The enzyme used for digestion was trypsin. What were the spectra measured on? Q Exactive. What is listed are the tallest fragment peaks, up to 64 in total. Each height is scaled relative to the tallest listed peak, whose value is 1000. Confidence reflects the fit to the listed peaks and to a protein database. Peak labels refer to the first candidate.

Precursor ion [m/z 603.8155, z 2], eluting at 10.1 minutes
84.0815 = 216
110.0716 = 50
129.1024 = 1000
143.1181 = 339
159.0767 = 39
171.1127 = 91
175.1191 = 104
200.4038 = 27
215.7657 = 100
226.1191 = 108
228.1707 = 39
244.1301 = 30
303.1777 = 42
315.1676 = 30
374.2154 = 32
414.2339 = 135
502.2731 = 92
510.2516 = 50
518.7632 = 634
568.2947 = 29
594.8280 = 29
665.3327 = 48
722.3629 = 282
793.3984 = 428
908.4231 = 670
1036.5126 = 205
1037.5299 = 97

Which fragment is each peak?
175.1191 (y1); 303.1777 (y3); 374.2154 (y4); 502.2731 (y5); 665.3327 (y6); 722.3629 (y7); 793.3984 (y8); 908.4231 (y9); 1036.5126 (y10); 518.7632 (y10++); 568.2947 (y11++); 171.1127 (b2); 414.2339 (b4); 510.2516 (y10-NH3++); 143.1181 (a2); 228.1707 (int(VK)); 244.1301 (int(KD)); 315.1676 (int(KDA)); 84.0815 (imm. K-NH3)

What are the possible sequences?
1) AVKDAGYQAGAR: 99%

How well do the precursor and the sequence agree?
The m/z should be 603.8149 in theory, so the error is +1.0 ppm.